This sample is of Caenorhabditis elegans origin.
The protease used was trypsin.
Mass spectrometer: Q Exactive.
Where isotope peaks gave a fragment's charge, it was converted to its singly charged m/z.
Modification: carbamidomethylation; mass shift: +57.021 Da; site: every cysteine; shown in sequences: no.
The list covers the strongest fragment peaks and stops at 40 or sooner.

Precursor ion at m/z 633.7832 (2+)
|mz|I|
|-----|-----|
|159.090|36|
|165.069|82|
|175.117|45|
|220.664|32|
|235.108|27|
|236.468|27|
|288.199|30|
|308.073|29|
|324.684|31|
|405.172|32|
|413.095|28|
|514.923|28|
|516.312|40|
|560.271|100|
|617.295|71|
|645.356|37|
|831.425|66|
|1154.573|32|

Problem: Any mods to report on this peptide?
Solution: Yes, it is modified: oxidation on M1.

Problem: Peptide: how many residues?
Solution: Number of residues: 9.

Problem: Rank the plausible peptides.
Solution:
1. M(ox)CQWEVEIR | 99%

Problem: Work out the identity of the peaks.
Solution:
- imm. W, 159.090
- y1, 175.117
- y2, 288.199
- b2, 308.073
- y4, 516.312
- y8²⁺, 560.271
- y5, 645.356
- y6, 831.425